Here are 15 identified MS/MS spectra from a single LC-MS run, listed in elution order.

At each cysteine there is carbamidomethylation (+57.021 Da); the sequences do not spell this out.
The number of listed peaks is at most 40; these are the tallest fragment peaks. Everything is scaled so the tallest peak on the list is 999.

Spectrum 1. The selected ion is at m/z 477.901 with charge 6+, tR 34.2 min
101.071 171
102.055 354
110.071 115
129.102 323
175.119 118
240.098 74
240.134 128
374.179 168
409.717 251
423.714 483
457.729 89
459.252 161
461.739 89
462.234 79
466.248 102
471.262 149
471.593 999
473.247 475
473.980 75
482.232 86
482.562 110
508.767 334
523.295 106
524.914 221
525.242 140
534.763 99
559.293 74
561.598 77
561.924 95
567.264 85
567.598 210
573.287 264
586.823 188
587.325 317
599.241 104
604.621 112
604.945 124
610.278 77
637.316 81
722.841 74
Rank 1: RDRDFGVVAEQQQQHHQEDQQKR - 90%
Labelled peaks:
m/z 175.119: y1
m/z 534.763: y8(2+)
m/z 374.179: b6(2+)
m/z 423.714: b7(2+)
m/z 473.247: b8(2+)
m/z 508.767: b9(2+)
m/z 573.287: b10(2+)
m/z 637.316: b11(2+)
m/z 722.841: y11-NH3(2+)
m/z 101.071: Imm-Q
m/z 102.055: Imm-E
m/z 110.071: Imm-H

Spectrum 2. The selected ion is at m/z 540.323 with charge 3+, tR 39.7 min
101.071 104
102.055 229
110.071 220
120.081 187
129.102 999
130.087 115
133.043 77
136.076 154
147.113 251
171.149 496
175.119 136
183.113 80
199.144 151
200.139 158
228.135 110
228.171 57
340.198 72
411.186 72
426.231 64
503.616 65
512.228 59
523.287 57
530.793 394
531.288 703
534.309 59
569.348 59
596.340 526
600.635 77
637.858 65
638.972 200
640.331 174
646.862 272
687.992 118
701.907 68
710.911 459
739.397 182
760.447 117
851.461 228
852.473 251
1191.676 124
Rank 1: VVKTPGGKLVYQTTK - 99%
Labelled peaks:
m/z 147.113: y1
m/z 640.331: y5
m/z 739.397: y6
m/z 852.473: y7
m/z 1191.676: y11
m/z 596.340: y11(2+)
m/z 646.862: y12(2+)
m/z 710.911: y13(2+)
m/z 760.447: y14(2+)
m/z 199.144: b2
m/z 129.102: y1-H2O
m/z 130.087: y1-NH3
m/z 637.858: y12-H2O(2+)
m/z 701.907: y13-H2O(2+)
m/z 171.149: a2
m/z 228.171: internal VK
m/z 340.198: internal PGGK
m/z 101.071: Imm-Q
m/z 136.076: Imm-Y

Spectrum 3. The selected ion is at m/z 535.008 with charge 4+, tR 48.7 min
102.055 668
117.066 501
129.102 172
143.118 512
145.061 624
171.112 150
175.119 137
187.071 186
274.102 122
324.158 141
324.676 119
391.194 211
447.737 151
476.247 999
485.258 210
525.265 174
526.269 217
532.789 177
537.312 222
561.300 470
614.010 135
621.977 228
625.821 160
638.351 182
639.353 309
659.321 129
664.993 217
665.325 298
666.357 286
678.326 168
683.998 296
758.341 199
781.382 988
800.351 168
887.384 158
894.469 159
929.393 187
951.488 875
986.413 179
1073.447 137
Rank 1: SGEERAQEEGIGIDESKFR - 99%
Labelled peaks:
m/z 175.119: y1
m/z 537.312: y4
m/z 666.357: y5
m/z 781.382: y6
m/z 391.194: y6(2+)
m/z 894.469: y7
m/z 447.737: y7(2+)
m/z 951.488: y8
m/z 476.247: y8(2+)
m/z 532.789: y9(2+)
m/z 561.300: y10(2+)
m/z 625.821: y11(2+)
m/z 621.977: y16(3+)
m/z 664.993: y17(3+)
m/z 683.998: y18(3+)
m/z 145.061: b2
m/z 274.102: b3
m/z 758.341: b7
m/z 887.384: b8
m/z 1073.447: b10
m/z 324.676: y5-H2O(2+)
m/z 117.066: a2
m/z 143.118: internal GI-CO
m/z 171.112: internal GI
m/z 187.071: internal GE
m/z 102.055: Imm-E
m/z 665.325: y17(3+) iso1

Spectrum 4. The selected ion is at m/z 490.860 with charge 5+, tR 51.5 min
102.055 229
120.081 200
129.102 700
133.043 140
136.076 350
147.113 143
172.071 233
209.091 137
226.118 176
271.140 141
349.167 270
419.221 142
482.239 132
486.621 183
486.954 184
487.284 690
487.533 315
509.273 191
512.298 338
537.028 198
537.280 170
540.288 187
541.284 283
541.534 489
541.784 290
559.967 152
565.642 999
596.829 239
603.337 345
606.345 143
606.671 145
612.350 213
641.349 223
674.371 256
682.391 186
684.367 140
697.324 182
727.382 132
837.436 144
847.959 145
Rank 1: NGVEENICTLKLHENIARPSR - 90%
Labelled peaks:
m/z 540.288: y9(2+)
m/z 596.829: y10(2+)
m/z 512.298: y13(3+)
m/z 847.959: y14(2+)
m/z 565.642: y14(3+)
m/z 603.337: y15(3+)
m/z 641.349: y16(3+)
m/z 684.367: y17(3+)
m/z 727.382: y18(3+)
m/z 172.071: b2
m/z 271.140: b3
m/z 102.055: Imm-E
m/z 133.043: Imm-C(cam)

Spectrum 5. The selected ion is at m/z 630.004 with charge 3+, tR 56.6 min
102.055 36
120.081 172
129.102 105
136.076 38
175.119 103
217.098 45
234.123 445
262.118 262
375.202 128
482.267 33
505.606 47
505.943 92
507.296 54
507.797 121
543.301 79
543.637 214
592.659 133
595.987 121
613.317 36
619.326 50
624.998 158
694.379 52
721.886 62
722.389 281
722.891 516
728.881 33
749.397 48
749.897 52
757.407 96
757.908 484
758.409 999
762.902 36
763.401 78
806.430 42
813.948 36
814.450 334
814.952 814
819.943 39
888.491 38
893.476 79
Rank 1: NFLAGEKDNVVRQIER - 90%
Labelled peaks:
m/z 175.119: y1
m/z 507.296: y8(2+)
m/z 721.886: y12(2+)
m/z 757.407: y13(2+)
m/z 813.948: y14(2+)
m/z 262.118: b2
m/z 375.202: b3
m/z 234.123: a2
m/z 102.055: Imm-E
m/z 120.081: Imm-F

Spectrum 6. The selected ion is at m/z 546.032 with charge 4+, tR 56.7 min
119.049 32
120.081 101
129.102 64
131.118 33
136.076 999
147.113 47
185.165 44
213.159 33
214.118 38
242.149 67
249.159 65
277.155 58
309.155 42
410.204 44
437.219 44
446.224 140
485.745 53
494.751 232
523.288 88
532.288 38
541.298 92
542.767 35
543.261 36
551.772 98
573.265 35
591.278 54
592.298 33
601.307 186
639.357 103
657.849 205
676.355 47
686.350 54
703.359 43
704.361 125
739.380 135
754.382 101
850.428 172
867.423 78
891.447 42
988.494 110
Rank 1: IPAGTTYYLVNPHDHQNLK - 99%
Labelled peaks:
m/z 147.113: y1
m/z 639.357: y5
m/z 754.382: y6
m/z 891.447: y7
m/z 446.224: y7(2+)
m/z 988.494: y8
m/z 494.751: y8(2+)
m/z 551.772: y9(2+)
m/z 601.307: y10(2+)
m/z 657.849: y11(2+)
m/z 739.380: y12(2+)
m/z 541.298: b6
m/z 704.361: b7
m/z 867.423: b8
m/z 129.102: y1-H2O
m/z 437.219: y7-H2O(2+)
m/z 485.745: y8-H2O(2+)
m/z 542.767: y9-H2O(2+)
m/z 543.261: y9-NH3(2+)
m/z 592.298: y10-H2O(2+)
m/z 523.288: b6-H2O
m/z 686.350: b7-H2O
m/z 185.165: internal LV-CO
m/z 213.159: internal LV
m/z 214.118: internal VN
m/z 249.159: internal YL-CO
m/z 277.155: internal YL
m/z 591.278: internal PAGTTY
m/z 136.076: Imm-Y

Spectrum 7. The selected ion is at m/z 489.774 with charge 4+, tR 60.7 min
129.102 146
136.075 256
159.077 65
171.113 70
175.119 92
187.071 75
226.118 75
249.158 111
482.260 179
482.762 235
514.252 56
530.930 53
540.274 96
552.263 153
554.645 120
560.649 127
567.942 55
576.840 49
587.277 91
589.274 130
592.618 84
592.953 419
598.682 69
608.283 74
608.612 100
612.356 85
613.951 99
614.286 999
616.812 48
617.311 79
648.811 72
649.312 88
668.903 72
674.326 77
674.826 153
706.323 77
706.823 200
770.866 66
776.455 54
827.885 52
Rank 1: YLEDVLAHKQAIPFRR - 90%
Labelled peaks:
m/z 175.119: y1
m/z 576.840: y9(2+)
m/z 612.356: y10(2+)
m/z 668.903: y11(2+)
m/z 560.649: y14(3+)
m/z 249.158: a2
m/z 136.075: Imm-Y

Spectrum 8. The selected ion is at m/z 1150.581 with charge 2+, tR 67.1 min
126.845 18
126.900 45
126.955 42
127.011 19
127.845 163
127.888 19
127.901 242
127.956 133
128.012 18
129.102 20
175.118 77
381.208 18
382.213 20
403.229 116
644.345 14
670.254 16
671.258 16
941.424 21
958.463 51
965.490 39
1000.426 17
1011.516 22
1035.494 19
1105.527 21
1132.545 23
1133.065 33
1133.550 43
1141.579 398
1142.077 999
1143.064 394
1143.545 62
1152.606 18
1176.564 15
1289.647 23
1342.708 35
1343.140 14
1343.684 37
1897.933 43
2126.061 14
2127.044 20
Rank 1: QIERQVQELAFPGSAQDVER - 90%
Labelled peaks:
m/z 175.118: y1
m/z 403.229: y3
m/z 958.463: y9
m/z 1105.527: y10
m/z 1176.564: y11
m/z 1289.647: y12
m/z 965.490: y17(2+)
m/z 1011.516: b8
m/z 1342.708: b11
m/z 1897.933: b17
m/z 2126.061: b19
m/z 941.424: y9-NH3
m/z 1141.579: precursor-H2O(2+)
m/z 1142.077: precursor-NH3(2+)

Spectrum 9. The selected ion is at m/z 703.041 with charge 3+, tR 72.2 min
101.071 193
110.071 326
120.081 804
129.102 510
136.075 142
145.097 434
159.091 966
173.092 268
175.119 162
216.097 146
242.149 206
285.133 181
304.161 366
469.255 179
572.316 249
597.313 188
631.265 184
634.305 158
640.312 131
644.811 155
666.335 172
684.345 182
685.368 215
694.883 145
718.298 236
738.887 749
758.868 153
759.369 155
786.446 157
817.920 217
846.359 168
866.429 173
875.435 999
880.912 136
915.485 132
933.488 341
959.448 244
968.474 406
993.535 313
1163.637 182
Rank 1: IQSLAGAHSDVLETLSPNVR - 90%
Labelled peaks:
m/z 175.119: y1
m/z 572.316: y5
m/z 786.446: y7
m/z 915.485: y8
m/z 933.488: y18(2+)
m/z 242.149: b2
m/z 101.071: Imm-Q
m/z 110.071: Imm-H
Further peaks fit a co-eluting peptide: HFLAQSFNTNEDIAEKLQSPDDER, charge 4, m/z 701.83; its peaks: b2 285.133, y2 304.161, b4 469.255, b5 597.313, y5 631.265, b6 684.345, y6 718.298, y7 846.359

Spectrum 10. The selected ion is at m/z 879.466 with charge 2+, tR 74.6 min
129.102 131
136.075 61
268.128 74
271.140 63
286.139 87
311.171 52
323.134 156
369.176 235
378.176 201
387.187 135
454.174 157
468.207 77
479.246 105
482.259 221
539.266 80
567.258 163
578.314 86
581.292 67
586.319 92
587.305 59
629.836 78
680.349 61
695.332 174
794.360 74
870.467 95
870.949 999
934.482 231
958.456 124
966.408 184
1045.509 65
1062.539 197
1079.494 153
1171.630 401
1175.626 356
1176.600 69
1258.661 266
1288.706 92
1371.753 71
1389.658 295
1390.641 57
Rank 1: (ac)-ATATLSPADADKLSNLK - 90%
Labelled peaks:
m/z 1171.630: y11
m/z 586.319: y11(2+)
m/z 1258.661: y12
m/z 629.836: y12(2+)
m/z 1371.753: y13
m/z 286.139: b3
m/z 387.187: b4
m/z 587.305: b6
m/z 129.102: y1-H2O
m/z 268.128: b3-H2O
m/z 369.176: b4-H2O
m/z 482.259: b5-H2O
m/z 870.467: precursor-H2O(2+)
m/z 870.949: precursor-NH3(2+)
Further peaks fit a co-eluting peptide: QPNMILQGDAIVTSSGK, charge 2, m/z 879.95; its peaks: y5 479.246, y6 578.314, y10 934.482, y11 1062.539, y12 1175.626, y13 1288.706

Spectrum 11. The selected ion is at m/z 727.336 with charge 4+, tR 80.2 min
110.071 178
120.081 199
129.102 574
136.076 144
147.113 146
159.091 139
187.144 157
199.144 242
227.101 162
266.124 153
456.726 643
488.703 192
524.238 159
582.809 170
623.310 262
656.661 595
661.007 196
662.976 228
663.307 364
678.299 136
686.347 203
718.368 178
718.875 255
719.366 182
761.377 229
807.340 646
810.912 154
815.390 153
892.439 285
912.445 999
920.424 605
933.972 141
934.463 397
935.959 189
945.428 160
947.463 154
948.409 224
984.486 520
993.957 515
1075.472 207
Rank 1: AGHPEWELPDDAGKYNDVPESTGFFK - 90%
Labelled peaks:
m/z 147.113: y1
m/z 686.347: y6
m/z 815.390: y7
m/z 912.445: y8
m/z 456.726: y8(2+)
m/z 945.428: y17(2+)
m/z 993.957: y18(2+)
m/z 662.976: y18(3+)
m/z 266.124: b3
m/z 678.299: b6
m/z 807.340: b7
m/z 920.424: b8
m/z 948.409: b17(2+)
m/z 129.102: y1-H2O
m/z 227.101: internal PE
m/z 110.071: Imm-H
m/z 120.081: Imm-F
m/z 136.076: Imm-Y
m/z 159.091: Imm-W
m/z 663.307: y18(3+) iso1

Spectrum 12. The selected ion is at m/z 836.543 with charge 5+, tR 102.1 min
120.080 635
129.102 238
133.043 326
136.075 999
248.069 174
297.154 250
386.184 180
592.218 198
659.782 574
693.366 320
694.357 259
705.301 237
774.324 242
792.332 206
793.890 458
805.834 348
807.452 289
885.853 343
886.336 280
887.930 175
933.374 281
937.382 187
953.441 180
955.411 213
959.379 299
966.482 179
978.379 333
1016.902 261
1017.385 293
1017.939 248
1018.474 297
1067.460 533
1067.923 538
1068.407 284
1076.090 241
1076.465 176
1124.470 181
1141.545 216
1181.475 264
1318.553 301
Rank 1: SCICALSYPAQCFCVDITDFCYEPCKPSEDDKEN - 90%
Labelled peaks:
m/z 933.374: y8
m/z 1318.553: y11
m/z 659.782: y11(2+)
m/z 805.834: y13(2+)
m/z 885.853: y14(2+)
m/z 959.379: y15(2+)
m/z 1016.902: y16(2+)
m/z 1181.475: y19(2+)
m/z 248.069: b2
m/z 592.218: b5
m/z 705.301: b6
m/z 792.332: b7
m/z 955.411: b8
m/z 774.324: b7-H2O
m/z 937.382: b8-H2O
m/z 297.154: internal PAQ
m/z 386.184: internal PCK
m/z 120.080: Imm-F
m/z 133.043: Imm-C(cam)
m/z 136.075: Imm-Y

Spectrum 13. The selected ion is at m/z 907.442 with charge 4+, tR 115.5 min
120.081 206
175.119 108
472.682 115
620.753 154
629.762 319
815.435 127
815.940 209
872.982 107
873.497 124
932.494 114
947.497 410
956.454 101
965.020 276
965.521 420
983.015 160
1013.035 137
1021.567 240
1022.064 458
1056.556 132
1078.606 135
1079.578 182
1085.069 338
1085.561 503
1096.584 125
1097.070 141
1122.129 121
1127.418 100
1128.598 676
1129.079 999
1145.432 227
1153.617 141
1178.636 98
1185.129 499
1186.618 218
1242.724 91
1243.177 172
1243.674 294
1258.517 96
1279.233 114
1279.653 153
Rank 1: QQEEENEGSNILSGFAPEFLKEAFGVNM(ox)QIVR - 90%
Labelled peaks:
m/z 175.119: y1
m/z 932.494: y8
m/z 1079.578: y9
m/z 1279.653: y11
m/z 947.497: y16(2+)
m/z 983.015: y17(2+)
m/z 1056.556: y18(2+)
m/z 1085.069: y19(2+)
m/z 1128.598: y20(2+)
m/z 1185.129: y21(2+)
m/z 1145.432: b10
m/z 1258.517: b11
m/z 1096.584: y20-CH4SO(2+)
m/z 1127.418: b10-H2O
m/z 120.081: Imm-F
m/z 1085.561: y19(2+) iso1

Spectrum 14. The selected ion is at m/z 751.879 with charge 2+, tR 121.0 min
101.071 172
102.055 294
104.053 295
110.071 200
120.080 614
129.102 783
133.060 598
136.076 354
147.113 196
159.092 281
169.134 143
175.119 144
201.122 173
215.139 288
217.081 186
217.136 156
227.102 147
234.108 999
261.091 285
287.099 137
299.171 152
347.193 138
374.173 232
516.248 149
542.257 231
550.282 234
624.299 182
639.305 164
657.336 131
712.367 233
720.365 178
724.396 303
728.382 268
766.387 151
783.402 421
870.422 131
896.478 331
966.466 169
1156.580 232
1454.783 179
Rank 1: AANGDIVAAIMELTN - 99%
Labelled peaks:
m/z 133.060: y1
m/z 234.108: y2
m/z 347.193: y3
m/z 720.365: y6
m/z 542.257: b6
m/z 712.367: b8
m/z 783.402: b9
m/z 896.478: b10
m/z 1156.580: b12
m/z 217.081: y2-NH3
m/z 624.299: b7-NH3
m/z 766.387: b9-NH3
m/z 287.099: internal NGD
m/z 374.173: internal IME
m/z 102.055: Imm-E
m/z 104.053: Imm-M

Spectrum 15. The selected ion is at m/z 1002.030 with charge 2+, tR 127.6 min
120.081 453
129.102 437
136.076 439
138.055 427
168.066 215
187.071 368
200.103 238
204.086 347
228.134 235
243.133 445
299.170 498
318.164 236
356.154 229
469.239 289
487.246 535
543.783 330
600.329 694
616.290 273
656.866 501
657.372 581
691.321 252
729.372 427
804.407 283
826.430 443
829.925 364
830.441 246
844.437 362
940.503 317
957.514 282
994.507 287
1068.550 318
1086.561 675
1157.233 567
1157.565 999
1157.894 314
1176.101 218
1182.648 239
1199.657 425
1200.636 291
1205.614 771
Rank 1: QASITTELIEIISGASALEG - 90%
Labelled peaks:
m/z 318.164: y3
m/z 691.321: y8
m/z 804.407: y9
m/z 200.103: b2
m/z 844.437: b8
m/z 957.514: b9
m/z 1086.561: b10
m/z 1199.657: b11
m/z 187.071: y2-H2O
m/z 826.430: b8-H2O
m/z 940.503: b9-NH3
m/z 1068.550: b10-H2O

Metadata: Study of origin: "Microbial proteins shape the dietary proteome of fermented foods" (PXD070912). Metaproteomic survey of 17 fermented foods, each analysed in triplicate, to measure how much microbial protein contributes to the food proteome. This subset holds three tempeh runs. Bead-beating lysis in 5% SDS, S-Trap digestion with trypsin, 1 µg peptides on 75 cm PepMap C18 nanoLC, 140 min gradient, Orbitrap Exploris 480 DDA top-15. Sample conditions: material: tempeh; extract: SDS lysate, S-Trap tryptic peptides. Cleaved with trypsin. Run on Orbitrap Exploris 480, fragmented with HCD.